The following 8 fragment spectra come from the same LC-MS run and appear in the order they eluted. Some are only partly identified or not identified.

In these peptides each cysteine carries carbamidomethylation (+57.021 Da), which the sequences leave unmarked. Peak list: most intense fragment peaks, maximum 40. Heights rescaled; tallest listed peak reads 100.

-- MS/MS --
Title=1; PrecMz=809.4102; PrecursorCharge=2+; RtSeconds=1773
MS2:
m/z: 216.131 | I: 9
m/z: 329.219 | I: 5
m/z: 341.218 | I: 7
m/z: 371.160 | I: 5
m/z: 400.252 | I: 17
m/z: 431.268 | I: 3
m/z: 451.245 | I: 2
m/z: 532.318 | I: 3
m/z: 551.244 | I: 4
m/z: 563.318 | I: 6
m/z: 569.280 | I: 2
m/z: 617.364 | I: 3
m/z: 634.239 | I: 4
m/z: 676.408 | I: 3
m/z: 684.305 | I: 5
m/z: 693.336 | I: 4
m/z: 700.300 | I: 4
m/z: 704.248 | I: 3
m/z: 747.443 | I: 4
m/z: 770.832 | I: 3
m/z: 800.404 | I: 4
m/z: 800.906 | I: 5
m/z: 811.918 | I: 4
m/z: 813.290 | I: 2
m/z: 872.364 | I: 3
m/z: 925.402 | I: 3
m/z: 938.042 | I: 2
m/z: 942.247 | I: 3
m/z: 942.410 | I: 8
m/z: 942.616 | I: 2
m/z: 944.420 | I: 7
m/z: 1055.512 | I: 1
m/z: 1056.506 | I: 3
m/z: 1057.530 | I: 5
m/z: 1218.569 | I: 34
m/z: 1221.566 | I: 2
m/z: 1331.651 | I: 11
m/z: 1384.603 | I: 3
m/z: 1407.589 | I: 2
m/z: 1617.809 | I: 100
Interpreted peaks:
942.410	y9
1055.512	y10 +I
1218.569	y11 +Y
1331.651	y12 +I
216.131	b2 +SK
400.252	b4 +AI
563.318	b5 +Y
676.408	b6 +I
747.443	b7 +A
551.244	y5-17
925.402	y9-17
693.336	y13-17^2
800.404	precursor-18^2
800.906	precursor-17^2
1617.809	precursor
Putative IDs:
* SKAIYIATSDYNSGK: 0.90
Modified residues: none
Protein's organism: Flavobacterium johnsoniae

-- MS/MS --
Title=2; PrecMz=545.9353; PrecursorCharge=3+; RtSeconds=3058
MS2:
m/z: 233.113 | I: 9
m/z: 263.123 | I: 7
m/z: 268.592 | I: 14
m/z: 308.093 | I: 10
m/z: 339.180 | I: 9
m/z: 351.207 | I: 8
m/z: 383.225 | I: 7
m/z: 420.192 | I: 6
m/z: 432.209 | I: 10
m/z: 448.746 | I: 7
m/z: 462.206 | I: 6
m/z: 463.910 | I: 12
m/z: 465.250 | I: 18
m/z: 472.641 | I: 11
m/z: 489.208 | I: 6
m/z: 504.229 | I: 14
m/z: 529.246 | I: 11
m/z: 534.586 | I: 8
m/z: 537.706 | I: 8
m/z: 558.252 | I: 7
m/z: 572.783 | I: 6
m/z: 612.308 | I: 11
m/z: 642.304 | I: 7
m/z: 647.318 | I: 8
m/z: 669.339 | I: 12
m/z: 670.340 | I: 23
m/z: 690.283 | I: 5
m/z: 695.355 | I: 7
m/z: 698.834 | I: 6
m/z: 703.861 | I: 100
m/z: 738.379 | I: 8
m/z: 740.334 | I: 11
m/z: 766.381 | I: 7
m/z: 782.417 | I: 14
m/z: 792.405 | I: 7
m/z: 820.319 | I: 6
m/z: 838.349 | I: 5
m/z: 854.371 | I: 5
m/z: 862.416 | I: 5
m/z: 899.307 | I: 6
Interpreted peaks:
351.207	y3 +FGK
465.250	y4 +N
612.308	y5 +F
669.339	y6 +G
782.417	y7 +L
703.861	y12^2
740.334	b6
854.371	b7 +N
695.355	y12-17^2
233.113	b4-18^2
504.229	b9-17^2
Putative IDs:
* NDPRQENLGFNFGK: 0.99
Modified residues: none
Protein's organism: Flavobacterium johnsoniae

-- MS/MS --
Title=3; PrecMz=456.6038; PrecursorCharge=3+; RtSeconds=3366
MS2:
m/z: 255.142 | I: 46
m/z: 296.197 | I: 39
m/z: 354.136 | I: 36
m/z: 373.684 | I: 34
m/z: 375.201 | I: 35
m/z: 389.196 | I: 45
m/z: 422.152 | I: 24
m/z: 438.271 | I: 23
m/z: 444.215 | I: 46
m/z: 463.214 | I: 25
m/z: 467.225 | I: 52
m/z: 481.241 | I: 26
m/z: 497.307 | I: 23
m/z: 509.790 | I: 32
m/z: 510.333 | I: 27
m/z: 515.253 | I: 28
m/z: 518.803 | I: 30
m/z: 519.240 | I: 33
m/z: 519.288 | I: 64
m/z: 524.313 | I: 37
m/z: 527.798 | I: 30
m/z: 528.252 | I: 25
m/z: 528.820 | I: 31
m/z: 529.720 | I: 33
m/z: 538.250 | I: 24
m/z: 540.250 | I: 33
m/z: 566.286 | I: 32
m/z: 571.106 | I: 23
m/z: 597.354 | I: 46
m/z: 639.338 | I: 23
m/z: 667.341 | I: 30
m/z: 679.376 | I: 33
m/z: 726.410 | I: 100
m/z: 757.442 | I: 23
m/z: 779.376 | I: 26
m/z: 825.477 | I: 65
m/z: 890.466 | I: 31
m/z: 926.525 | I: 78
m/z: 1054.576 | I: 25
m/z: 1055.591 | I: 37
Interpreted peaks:
510.333	y4
726.410	y6 +ES
825.477	y7 +V
926.525	y8 +T
1054.576	y9 +Q
527.798	y9^2
519.288	y9-17^2
296.197	b3-18
354.136	int ESH
467.225	int ESHL
Putative IDs:
* LTVQTVESHLIK: 0.90
Modified residues: none
Protein's organism: Flavobacterium johnsoniae

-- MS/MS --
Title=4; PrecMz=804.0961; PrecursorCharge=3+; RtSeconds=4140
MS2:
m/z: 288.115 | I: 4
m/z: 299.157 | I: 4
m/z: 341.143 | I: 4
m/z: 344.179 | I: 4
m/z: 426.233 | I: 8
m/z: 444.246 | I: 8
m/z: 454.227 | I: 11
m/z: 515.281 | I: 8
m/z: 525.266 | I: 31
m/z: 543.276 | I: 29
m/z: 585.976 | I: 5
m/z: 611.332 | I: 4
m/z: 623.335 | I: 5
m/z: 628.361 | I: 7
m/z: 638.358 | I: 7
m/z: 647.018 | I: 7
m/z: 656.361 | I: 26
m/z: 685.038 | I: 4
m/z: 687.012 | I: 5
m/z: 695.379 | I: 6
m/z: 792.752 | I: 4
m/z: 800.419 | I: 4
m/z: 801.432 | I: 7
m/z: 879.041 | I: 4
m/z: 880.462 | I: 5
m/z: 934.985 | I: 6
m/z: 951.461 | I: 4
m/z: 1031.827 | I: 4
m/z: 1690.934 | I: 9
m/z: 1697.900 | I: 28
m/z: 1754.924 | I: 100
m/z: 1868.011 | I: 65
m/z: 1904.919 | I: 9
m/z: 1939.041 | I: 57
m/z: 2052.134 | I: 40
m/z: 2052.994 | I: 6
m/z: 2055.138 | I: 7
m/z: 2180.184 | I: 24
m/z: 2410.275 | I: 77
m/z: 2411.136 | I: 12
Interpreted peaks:
800.419	y7
1697.900	y15
1754.924	y16 +G
1868.011	y17 +I
1939.041	y18 +A
2052.134	y19 +L
2180.184	y21 +GA
288.115	b3 +ETG
543.276	b6 +ALA
656.361	b7 +I
341.143	b4-18
454.227	b5-18
525.266	b6-18
638.358	b7-18
695.379	b8-18
515.281	a6
2410.275	precursor
Putative IDs:
* ETGALAIGPM[Oxidation]LQGLNKPVNDLSR: 0.90
Modified residues: oxidation on M10
Protein's organism: Flavobacterium johnsoniae

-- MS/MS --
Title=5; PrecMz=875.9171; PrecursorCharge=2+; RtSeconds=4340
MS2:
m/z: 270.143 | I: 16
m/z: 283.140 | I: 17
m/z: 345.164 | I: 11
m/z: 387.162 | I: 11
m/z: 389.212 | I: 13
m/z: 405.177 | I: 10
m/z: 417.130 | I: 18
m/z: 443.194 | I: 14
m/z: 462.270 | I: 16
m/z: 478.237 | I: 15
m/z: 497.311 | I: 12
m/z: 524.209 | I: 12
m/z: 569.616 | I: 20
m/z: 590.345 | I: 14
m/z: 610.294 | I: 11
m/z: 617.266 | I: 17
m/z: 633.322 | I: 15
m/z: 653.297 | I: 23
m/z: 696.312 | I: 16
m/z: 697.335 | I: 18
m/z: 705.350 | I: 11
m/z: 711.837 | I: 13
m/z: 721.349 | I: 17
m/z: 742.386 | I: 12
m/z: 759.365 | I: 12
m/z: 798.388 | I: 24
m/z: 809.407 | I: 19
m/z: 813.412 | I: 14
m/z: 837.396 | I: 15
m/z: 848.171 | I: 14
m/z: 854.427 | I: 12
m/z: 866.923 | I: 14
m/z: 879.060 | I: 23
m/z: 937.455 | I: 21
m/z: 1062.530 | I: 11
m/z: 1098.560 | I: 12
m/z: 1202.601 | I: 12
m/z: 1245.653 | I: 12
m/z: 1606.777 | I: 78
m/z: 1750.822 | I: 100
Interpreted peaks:
1098.560	y10
1606.777	y14
405.177	b4
653.297	b6 +TF
387.162	b4-18
866.923	precursor-18^2
1750.822	precursor
Putative IDs:
* SGPYTFSTLTGTFTDR: 0.60

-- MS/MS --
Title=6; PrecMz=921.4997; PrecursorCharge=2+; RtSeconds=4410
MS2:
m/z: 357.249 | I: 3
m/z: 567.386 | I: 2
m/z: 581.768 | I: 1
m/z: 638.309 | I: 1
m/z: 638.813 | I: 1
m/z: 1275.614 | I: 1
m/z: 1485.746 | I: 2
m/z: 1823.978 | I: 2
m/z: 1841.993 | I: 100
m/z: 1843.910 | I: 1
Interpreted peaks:
357.249	y3 +PLK
567.386	y5 +PI
581.768	b9^2
1275.614	b10 +L
638.309	b10^2
1485.746	b12 +PI
1841.993	precursor
638.813	b10^2+i
Putative IDs:
* HLDDRNTFYLPIPLK: 0.60

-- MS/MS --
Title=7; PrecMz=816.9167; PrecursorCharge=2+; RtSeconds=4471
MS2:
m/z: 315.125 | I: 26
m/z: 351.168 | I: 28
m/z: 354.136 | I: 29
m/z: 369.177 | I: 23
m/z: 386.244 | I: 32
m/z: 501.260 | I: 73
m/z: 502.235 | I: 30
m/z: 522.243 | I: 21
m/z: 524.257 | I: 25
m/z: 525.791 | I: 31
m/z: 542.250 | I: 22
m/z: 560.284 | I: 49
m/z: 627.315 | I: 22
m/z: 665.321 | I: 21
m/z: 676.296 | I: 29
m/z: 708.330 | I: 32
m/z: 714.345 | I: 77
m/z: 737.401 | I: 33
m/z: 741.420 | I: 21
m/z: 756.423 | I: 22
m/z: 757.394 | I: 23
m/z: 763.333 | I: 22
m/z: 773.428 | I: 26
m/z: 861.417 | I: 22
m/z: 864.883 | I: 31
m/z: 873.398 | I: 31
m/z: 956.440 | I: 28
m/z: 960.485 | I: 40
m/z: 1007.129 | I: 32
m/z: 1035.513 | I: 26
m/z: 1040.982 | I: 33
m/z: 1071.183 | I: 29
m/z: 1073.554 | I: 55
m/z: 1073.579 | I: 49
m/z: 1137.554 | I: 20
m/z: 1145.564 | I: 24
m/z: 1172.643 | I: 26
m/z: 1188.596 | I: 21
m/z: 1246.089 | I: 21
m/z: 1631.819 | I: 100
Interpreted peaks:
351.168	y3 +GM[Oxidation]K
627.315	y5 +YI
714.345	y6 +S
861.417	y7 +F
960.485	y8 +V
1073.579	y9 +L
1172.643	y10 +V
315.125	b4-18
542.250	b6-18
Putative IDs:
* ASSSQVLVFSYIGM[Oxidation]K: 0.99
Modified residues: oxidation on M14

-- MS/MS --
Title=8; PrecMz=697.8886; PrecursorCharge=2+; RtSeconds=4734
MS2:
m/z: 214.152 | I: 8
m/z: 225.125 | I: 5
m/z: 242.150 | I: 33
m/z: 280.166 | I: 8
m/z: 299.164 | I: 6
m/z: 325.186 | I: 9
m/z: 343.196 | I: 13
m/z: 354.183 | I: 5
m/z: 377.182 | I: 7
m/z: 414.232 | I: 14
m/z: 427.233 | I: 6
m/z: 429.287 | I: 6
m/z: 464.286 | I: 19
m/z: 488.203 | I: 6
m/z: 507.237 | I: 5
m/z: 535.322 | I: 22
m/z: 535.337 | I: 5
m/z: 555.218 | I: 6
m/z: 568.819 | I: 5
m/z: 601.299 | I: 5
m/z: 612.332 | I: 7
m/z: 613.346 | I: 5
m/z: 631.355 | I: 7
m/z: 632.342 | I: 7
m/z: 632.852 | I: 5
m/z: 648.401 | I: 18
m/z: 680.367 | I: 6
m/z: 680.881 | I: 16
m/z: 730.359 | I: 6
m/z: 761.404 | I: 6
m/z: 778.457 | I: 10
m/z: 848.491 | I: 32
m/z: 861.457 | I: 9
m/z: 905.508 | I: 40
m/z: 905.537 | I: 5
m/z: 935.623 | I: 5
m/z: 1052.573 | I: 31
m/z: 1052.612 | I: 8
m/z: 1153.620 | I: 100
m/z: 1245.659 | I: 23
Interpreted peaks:
464.286	y4
535.322	y5 +A
648.401	y6 +I
848.491	y8 +AE
905.508	y9 +G
1052.573	y10 +F
1153.620	y11 +T
242.150	b2 +LQ
343.196	b3 +T
632.342	y12-18^2
225.125	b2-17
325.186	b3-18
601.299	b6-17
214.152	a2
377.182	int QTF
Putative IDs:
* LQTFGAEIAGLFK: 0.99
Modified residues: none
Protein's organism: Flavobacterium johnsoniae

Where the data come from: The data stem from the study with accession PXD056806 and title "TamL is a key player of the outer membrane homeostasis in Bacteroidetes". Species: Flavobacterium johnsoniae. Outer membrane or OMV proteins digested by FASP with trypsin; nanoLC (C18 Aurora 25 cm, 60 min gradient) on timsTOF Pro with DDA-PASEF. The sample: medium: CYE medium. Proteolytic enzyme: trypsin. Spectrometer: timsTOF Pro.